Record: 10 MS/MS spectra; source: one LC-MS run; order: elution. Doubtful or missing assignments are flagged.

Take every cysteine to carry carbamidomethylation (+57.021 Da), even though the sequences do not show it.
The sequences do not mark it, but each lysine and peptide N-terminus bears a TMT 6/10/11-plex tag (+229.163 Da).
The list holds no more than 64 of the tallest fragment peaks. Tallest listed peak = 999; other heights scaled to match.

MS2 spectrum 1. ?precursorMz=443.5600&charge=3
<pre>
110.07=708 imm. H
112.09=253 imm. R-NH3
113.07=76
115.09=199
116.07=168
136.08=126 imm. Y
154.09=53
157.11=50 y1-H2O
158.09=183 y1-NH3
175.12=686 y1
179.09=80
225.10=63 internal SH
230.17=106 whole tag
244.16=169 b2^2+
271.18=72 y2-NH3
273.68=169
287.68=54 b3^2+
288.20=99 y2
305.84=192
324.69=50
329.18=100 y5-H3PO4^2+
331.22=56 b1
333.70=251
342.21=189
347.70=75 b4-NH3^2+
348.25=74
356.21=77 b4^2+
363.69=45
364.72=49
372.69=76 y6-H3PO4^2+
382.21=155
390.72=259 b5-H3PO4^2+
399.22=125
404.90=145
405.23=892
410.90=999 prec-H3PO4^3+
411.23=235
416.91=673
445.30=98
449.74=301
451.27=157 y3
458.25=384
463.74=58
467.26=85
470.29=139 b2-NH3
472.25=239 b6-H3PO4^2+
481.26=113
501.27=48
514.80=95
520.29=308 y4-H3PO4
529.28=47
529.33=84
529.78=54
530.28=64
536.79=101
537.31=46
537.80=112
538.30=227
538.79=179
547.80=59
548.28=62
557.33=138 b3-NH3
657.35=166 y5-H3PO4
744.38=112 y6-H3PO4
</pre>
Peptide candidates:
#1 TRSHS[Phospho]YLR: firm, 99%
Calculated monoisotopic mass: 1327.6601 Da
Precursor error: -1.4 ppm
Protein match: Disks large-associated protein 2 (Dlgap2, Q8BJ42)

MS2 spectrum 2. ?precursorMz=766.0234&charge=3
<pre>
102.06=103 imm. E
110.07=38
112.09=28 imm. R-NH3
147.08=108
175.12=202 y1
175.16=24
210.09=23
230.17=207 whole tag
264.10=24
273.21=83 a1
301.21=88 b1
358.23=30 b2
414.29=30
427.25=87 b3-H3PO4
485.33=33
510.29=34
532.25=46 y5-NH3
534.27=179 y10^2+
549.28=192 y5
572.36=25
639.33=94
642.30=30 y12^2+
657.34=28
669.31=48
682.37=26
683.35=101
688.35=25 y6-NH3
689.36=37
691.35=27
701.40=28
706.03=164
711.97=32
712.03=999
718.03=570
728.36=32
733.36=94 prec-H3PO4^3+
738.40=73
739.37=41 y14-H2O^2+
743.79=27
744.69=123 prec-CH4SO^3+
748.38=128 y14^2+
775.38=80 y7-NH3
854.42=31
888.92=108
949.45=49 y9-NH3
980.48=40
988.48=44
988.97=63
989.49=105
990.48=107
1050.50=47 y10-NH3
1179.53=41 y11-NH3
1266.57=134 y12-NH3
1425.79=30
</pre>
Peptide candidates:
#1 AGS[Phospho]M[Oxidation]EVLSETSSSRPGGYR: good, 90%
Calculated monoisotopic mass: 2295.0405 Da
Precursor error: +3.4 ppm
Protein match: Inositol hexakisphosphate and diphosphoinositol-pentakisphosphate kinase 1 (Ppip5k1, A2ARP1)

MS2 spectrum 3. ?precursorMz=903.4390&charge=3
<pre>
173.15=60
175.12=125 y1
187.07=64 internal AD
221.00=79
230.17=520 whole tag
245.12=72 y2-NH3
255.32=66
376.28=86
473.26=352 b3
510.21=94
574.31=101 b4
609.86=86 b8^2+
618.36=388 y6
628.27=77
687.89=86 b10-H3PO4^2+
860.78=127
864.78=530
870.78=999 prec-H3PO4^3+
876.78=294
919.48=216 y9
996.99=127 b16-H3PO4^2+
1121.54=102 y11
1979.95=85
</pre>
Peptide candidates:
#1 GADTVSTKSS[Phospho]DSDVSDVSAVSR: tentative, 45%
#2 GADTVSTKS[Phospho]SDSDVSDVSAVSR: speculative, 25%
#3 GADTVS[Phospho]TKSSDSDVSDVSAVSR: speculative, 10%
#4 GADTVST[Phospho]KSSDSDVSDVSAVSR: speculative, 5%
#5 none of these: speculative, 15%
The site of the modification is ambiguous.
Protein match: Regulating synaptic membrane exocytosis protein 2 (Rims2, Q9EQZ7)

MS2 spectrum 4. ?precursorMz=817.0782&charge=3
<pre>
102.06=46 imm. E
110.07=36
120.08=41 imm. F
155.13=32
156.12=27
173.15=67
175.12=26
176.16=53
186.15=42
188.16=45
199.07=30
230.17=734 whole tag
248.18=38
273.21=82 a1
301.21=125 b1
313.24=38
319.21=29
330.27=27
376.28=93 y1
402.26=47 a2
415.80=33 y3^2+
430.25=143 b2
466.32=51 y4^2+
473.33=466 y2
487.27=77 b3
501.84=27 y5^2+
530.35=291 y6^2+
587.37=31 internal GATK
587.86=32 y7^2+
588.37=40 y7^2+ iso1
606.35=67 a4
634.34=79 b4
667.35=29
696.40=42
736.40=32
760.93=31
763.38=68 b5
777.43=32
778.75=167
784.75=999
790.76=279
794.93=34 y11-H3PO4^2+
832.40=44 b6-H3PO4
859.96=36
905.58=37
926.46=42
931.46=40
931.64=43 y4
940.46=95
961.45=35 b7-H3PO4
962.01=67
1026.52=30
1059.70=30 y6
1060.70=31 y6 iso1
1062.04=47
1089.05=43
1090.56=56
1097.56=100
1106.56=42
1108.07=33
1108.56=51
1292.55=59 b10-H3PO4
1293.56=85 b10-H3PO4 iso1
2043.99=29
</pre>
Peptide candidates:
#1 AEGFES[Phospho]ESEDGATKPK: fair, 80%
#2 AEGFESES[Phospho]EDGATKPK: speculative, 20%
The site of the modification is ambiguous.
Protein match: Ankyrin-2 (Ank2, Q8C8R3)

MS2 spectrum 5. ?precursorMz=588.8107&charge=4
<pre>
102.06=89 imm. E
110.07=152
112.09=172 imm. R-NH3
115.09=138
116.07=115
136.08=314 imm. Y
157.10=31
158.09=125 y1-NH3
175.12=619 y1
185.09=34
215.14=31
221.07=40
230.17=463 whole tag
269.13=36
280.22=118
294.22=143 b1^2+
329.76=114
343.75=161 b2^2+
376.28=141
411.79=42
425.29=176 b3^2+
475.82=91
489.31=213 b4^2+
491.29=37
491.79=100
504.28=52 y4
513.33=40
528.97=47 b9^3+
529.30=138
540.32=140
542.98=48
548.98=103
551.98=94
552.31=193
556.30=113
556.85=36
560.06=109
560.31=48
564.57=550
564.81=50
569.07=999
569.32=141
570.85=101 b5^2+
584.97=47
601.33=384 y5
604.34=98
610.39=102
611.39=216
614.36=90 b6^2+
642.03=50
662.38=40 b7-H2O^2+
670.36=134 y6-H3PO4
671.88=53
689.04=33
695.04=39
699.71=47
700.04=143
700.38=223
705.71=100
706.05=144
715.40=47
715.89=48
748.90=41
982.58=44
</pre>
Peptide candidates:
#1 KVYQYSNSRS[Phospho]PSLER: good, 95%
Calculated monoisotopic mass: 2351.2041 Da
Precursor error: +4.1 ppm
Protein match: Zinc finger E-box-binding homeobox 2 (Zeb2, Q9R0G7)

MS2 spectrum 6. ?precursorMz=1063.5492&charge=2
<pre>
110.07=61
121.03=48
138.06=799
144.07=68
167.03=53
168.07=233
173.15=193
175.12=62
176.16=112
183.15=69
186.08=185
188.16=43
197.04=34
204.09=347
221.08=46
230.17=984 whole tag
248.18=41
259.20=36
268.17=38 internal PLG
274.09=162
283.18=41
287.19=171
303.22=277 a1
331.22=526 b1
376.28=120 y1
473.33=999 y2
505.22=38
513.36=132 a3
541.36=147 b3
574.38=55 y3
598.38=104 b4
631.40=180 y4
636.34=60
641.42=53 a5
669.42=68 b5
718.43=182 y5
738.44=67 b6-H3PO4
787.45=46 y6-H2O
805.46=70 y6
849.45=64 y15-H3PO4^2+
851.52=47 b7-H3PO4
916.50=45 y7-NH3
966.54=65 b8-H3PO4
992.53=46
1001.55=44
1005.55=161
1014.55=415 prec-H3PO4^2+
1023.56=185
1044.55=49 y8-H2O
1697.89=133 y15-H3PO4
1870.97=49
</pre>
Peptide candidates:
#1 TPLGAS[Phospho]LDEQSSGTPK: firm, 99%
Calculated monoisotopic mass: 2125.0710 Da
Precursor error: +6.1 ppm
Protein match: Protein ITPRID2 (Itprid2, Q922B9)

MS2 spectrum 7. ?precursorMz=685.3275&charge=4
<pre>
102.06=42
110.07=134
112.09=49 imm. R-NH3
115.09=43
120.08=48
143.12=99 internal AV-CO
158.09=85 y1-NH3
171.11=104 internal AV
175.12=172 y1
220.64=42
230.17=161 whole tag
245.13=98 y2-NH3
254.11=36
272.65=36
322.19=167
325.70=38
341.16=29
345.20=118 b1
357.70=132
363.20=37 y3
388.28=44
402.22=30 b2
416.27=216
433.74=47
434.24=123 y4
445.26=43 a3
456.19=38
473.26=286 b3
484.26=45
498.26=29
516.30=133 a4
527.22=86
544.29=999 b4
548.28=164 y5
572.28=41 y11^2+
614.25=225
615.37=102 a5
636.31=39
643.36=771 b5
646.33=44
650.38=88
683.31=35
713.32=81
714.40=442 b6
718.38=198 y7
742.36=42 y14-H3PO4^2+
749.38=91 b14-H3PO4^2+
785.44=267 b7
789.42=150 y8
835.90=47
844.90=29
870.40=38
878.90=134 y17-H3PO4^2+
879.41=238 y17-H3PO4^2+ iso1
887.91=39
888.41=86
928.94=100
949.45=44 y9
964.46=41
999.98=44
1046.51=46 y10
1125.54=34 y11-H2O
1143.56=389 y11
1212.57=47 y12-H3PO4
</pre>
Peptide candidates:
#1 DGAAVAAVSADRDS[Phospho]PPCAGLNATSR: firm, 98%
Calculated monoisotopic mass: 2737.2694 Da
Precursor error: +4.2 ppm

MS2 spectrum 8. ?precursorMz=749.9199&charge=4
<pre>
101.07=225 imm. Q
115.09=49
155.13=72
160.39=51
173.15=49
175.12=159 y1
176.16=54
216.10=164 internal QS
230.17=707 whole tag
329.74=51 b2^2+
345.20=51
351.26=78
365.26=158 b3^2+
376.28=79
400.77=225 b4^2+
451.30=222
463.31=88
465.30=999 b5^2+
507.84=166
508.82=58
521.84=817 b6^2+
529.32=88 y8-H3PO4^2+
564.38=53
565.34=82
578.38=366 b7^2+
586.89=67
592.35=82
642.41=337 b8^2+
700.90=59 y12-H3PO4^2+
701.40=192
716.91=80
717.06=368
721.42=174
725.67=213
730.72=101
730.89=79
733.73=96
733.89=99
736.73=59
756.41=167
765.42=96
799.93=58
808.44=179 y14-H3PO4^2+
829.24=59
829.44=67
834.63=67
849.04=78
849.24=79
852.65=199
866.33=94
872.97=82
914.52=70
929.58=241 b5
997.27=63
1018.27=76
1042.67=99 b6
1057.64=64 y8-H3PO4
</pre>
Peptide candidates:
#1 KAAAELLQSQGSQAGGSQT[Phospho]LKR: tentative, 50%
#2 KAAAELLQSQGSQAGGS[Phospho]QTLKR: speculative, 35%
The site of the modification is ambiguous.
Protein match: Septin-6 (Septin6, Q9R1T4)

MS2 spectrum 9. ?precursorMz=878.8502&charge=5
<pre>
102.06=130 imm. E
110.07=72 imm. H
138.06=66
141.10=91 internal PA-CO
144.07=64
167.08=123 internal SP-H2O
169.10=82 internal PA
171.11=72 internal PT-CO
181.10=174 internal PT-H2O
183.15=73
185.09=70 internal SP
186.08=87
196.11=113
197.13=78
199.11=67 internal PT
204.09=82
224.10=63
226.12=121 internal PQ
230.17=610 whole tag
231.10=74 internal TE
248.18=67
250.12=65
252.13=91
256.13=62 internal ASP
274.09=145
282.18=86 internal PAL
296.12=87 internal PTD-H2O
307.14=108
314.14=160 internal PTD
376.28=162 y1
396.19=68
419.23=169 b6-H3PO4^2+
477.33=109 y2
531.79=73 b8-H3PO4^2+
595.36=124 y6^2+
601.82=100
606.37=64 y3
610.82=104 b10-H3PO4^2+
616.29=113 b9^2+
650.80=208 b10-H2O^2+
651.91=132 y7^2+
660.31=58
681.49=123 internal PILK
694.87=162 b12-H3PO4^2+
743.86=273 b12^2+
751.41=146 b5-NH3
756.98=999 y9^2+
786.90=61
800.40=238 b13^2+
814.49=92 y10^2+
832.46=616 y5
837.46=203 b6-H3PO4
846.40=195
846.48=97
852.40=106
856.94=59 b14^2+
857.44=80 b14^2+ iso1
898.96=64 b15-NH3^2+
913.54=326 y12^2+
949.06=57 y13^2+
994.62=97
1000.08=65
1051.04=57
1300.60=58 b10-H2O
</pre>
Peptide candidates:
#1 RHSGTS[Phospho]PQASPALLTEEGS[Phospho]PTAPTDPILKPEETK: fair, 65%
#2 RHSGTS[Phospho]PQASPALLTEEGSPT[Phospho]APTDPILKPEETK: speculative, 10%
#3 RHSGTS[Phospho]PQASPALLT[Phospho]EEGSPTAPTDPILKPEETK: speculative, 10%
#4 none of these: speculative, 15%
The site of the modification is ambiguous.
Protein match: Serine/threonine-protein kinase LMTK2 (Lmtk2, Q3TYD6)

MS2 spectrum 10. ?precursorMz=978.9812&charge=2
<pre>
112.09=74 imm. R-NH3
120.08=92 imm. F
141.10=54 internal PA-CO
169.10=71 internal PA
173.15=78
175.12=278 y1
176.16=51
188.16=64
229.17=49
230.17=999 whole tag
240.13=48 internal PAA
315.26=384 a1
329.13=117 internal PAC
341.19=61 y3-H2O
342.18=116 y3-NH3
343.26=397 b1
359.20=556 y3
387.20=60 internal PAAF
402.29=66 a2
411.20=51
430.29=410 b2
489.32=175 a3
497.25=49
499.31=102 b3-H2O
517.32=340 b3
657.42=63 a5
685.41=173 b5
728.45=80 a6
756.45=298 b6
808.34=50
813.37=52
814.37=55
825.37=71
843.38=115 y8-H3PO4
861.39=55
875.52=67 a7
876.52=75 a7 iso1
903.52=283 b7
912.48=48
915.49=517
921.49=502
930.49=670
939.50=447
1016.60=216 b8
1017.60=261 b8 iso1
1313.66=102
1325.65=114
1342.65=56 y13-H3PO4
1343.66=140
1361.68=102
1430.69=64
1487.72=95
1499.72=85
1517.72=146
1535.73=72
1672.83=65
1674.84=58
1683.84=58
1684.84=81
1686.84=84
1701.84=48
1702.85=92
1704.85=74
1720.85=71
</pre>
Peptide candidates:
#1 LSSPAAFLPACSS[Phospho]PSR: good, 90%
#2 LSSPAAFLPACS[Phospho]SPSR: speculative, 10%
The site of the modification is ambiguous.
Calculated monoisotopic mass: 1955.9379 Da
Precursor error: +5.1 ppm
Protein match: C2 domain-containing protein 5 (C2cd5, Q7TPS5)

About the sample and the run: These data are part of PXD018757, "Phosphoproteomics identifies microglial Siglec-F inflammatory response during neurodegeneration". Species of origin: Mus musculus. Recorded for this sample: method: TMT labelled, phosphopeptide enrichment, LC-MS/MS. The protease used was trypsin. The spectra were recorded with HCD fragmentation.